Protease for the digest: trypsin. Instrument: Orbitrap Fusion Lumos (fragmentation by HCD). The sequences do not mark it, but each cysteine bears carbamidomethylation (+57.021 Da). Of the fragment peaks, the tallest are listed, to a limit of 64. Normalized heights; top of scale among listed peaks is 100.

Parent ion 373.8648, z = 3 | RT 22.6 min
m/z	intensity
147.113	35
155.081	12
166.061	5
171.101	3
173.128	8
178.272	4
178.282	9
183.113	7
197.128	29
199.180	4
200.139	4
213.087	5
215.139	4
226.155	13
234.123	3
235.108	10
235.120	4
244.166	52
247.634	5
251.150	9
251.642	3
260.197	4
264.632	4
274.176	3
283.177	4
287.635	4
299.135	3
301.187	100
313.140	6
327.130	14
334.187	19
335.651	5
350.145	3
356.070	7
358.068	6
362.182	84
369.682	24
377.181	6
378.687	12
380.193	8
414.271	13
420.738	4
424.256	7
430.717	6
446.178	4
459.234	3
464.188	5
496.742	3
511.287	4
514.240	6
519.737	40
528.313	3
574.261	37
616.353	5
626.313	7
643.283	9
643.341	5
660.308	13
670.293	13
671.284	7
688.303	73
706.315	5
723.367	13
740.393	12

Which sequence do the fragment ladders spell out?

The precursor, m/z 373.8648 with charge state 3+, has neutral mass 1118.573 Da.

y series, C-terminal residue first, counted from water plus a proton (19.018):
y1 147.113: +128.095 = K
y2 244.166: +97.053 = P
y3 301.187: +57.021 = G
y4 414.271: +113.084 = L/I
y5 528.313: +114.042 = N
y6 643.341: +115.028 = D
y7 740.393: +97.052 = P
From the last y ion to the whole peptide (MH+): 379.19 = a gap (residues unknown)

b-ion series, N-terminus onward, starting at 1.007 (a proton):
b ion 380.193: +379.186 = a gap (residues unknown)
b ion 706.315: +326.122 = a gap consistent with Y + Y

Together the steps give (379.186 Da)PDNLGPK, with each open stretch written as its mass. L stands for leucine or isoleucine, which have the same mass.

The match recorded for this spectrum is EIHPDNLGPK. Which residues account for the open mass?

The gap of 379.186 is EIH, calculated 379.186.
Peptide mass: 1118.572 Da (calculated).

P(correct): 99%
Assignments: y1+ at 147.113, int. GP at 155.081, int. PD at 213.087, a2+ at 215.139, y2-H2O+ at 226.155, int. HP at 235.120, y2+ at 244.166, int. IH at 251.150, y3-H2O+ at 283.177, b5-H2O++ at 287.635, y3+ at 301.187, int. PDN at 327.130, int. HPD at 350.145, b3-H2O+ at 362.182, b3+ at 380.193, y4+ at 414.271, y8-NH3++ at 430.717, b4-H2O+ at 459.234, int. HPDN at 464.188, y5-NH3+ at 511.287, y5+ at 528.313, b5-H2O+ at 574.261, y6-NH3+ at 626.313, y6+ at 643.341, b6-H2O+ at 688.303, b6+ at 706.315, y7-NH3+ at 723.367, y7+ at 740.393